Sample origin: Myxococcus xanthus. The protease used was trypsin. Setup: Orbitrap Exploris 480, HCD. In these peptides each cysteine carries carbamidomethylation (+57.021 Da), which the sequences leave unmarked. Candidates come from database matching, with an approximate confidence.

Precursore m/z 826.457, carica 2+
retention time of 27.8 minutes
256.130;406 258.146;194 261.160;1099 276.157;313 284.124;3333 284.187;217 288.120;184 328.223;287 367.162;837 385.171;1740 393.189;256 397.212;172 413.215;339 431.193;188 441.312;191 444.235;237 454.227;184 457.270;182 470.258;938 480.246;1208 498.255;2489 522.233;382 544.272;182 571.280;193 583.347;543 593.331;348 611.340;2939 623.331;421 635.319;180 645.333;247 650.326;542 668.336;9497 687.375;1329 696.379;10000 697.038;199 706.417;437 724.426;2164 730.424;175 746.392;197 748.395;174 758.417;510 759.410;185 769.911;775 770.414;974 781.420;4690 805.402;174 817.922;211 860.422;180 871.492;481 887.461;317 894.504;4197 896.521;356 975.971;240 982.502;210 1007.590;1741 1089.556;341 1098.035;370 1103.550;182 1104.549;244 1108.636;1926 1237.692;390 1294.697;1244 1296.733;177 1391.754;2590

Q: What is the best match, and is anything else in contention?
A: LFPGETLIIPTGHEK
Assignment confidence: 0.99

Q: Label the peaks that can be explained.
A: 256.130 = internal-PTG | 258.146 = y2-18 | 261.160 = b2 | 276.157 = y2 | 284.124 = internal-PGE | 288.120 = internal-GET | 328.223 = internal-TLI | 385.171 = internal-PGET | 393.189 = internal-PTGH | 413.215 = y3 | 431.193 = internal-FPGE | 498.255 = internal-PGETL | 522.233 = internal-PTGHE | 544.272 = b5 | 571.280 = y5 | 611.340 = internal-PGETLI | 645.333 = b6 | 650.326 = y6-18 | 668.336 = y6 | 687.375 = y13-18^2 | 696.379 = y13^2 | 758.417 = b7 | 769.911 = y14^2 | 770.414 = y14^2 M+1 | 781.420 = y7 | 871.492 = b8 | 894.504 = y8 | 1007.590 = y9 | 1108.636 = y10 | 1237.692 = y11 | 1294.697 = y12 | 1391.754 = y13